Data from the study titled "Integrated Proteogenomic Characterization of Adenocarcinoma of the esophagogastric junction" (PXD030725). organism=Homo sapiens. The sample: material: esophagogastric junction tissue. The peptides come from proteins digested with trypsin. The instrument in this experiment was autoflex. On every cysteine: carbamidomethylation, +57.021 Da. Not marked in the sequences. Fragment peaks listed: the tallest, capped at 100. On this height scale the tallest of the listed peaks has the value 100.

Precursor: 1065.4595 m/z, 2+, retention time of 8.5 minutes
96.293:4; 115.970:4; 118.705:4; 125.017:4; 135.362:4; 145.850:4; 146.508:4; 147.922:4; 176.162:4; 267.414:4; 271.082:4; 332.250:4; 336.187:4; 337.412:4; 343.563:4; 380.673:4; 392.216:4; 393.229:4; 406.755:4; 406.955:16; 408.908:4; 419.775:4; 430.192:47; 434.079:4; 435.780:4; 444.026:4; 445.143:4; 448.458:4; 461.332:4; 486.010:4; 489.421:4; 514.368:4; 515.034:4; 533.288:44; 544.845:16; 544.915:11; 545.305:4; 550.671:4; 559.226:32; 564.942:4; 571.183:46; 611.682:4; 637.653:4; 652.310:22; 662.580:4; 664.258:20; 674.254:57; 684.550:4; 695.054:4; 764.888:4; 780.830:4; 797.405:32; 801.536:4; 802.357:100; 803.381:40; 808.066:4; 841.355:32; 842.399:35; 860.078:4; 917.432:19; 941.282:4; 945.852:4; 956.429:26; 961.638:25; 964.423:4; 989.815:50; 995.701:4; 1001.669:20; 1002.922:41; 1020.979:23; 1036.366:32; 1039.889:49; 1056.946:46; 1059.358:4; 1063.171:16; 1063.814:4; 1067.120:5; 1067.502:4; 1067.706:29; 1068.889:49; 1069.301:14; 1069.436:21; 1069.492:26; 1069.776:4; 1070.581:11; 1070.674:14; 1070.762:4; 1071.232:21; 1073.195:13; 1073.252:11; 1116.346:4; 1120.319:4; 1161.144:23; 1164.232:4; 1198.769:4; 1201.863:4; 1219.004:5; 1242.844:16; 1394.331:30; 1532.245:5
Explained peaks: 430.192 is b4 | 559.226 is b5 | 674.254 is b6 | 802.357 is b7 | 841.355 is b8-H2O | 842.399 is y7-H2O | 917.432 is y8 | 956.429 is b9 | 1056.946 is parent-NH3 2+
Rank 1: KGEDEDKGPPCGPVNCNEK
Estimated confidence: fairly confident, 90%
Other candidates: n/a
Mods: only the fixed ones
Calculated monoisotopic mass: 2128.9154 Da
Precursor error: -5.1 ppm
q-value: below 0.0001
Species: Homo sapiens
Observed mass: 2128.904 Da